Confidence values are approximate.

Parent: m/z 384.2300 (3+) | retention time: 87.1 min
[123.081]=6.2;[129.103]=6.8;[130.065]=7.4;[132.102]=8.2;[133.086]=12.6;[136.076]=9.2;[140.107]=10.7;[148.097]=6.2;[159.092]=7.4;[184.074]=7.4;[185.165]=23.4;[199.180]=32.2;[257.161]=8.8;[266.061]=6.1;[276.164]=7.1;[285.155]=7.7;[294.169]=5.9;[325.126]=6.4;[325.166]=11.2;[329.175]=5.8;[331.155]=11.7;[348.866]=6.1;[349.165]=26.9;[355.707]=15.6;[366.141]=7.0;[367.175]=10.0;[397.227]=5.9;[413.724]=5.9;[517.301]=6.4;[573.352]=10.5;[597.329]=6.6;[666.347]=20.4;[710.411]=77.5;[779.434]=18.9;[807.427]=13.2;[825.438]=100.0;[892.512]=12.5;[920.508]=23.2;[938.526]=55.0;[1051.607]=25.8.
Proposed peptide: VLIDHRWVL
How sure: 99%
Mods: none | Mass error: +2.0 ppm | Share of listed intensity explained: 59% | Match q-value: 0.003 | Protein: Kallikrein-12 (KLK12, Q9UKR0) | Protein positions: 50-58 | Taxon: Homo sapiens | Order not fixed by the main ion series: R6-W7
Peak annotations:
y6: 825.438
y5: 710.411
y7: 938.526
y8: 1051.607
a2: 185.165
b7: 920.508
y5++: 355.707
y6-H2O: 807.427
a7: 892.512
y4: 573.352
y1: 132.102
imm(W): 159.092
y8-H2O++: 517.301
int HR: 294.169

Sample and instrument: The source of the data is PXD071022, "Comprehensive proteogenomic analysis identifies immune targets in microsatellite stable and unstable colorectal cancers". Taxon: Homo sapiens. Sample conditions: material: primary tumor tissue (colon); clinical group: colorectal adenocarcinoma; extract: HLA class I peptides (W6/32 immunoprecipitation). The peptides were analyzed without enzymatic digestion. MS used: Orbitrap Ascend.